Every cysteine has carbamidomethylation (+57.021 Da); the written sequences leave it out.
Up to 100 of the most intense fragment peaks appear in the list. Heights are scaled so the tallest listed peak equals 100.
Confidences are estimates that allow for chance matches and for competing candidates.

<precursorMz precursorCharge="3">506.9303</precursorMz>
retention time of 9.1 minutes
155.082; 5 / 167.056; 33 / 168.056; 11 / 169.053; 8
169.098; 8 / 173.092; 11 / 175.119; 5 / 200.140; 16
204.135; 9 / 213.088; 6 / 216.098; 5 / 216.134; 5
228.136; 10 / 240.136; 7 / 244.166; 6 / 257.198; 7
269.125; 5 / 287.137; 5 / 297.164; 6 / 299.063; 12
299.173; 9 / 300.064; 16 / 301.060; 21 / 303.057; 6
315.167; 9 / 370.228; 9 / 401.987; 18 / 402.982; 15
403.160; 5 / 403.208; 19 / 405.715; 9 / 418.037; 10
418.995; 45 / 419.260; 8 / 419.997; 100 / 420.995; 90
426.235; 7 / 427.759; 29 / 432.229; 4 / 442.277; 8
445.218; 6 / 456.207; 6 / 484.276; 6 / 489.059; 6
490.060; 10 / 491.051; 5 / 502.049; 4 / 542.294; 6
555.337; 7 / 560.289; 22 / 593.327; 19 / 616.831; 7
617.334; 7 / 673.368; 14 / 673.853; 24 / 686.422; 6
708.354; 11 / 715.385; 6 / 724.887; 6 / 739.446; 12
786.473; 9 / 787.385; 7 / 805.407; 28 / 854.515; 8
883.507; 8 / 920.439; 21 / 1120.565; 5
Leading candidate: ATNLAKDPDSSSKGK
Estimated probability: 99%
Mods: none; Theoretical neutral mass: 1517.7686 Da; Error: +0.3 ppm; Bond coverage: 9 of 14; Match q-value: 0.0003; Protein match: Neurofilament heavy polypeptide isoform X1 (LOC104245078, A0A1U7Y487); Observed mass: 1517.769 Da
Identified fragments: y8 (805.41), y13++ (673.85), y11++ (560.29), y9 (920.44), y8++ (403.21), y6 (593.33), b2 (173.09), y7 (708.35), int. AKD (315.17), y2 (204.14), int. NLA (299.17), y4 (419.26), y12++ iso1 (617.33), y12++ (616.83), y6++ (297.16), int. KDPD (456.21), b3 (287.14), b2-H2O (155.08), b3-H2O (269.13)

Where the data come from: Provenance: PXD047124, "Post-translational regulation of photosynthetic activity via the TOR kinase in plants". Source species: Nicotiana benthamiana. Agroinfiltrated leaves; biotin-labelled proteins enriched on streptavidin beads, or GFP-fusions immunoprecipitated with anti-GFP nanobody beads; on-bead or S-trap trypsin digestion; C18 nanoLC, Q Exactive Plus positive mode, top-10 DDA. Sample conditions: material: leaf; treatment: vehicle (DMSO). The digestion used trypsin. The fragmentation method was HCD.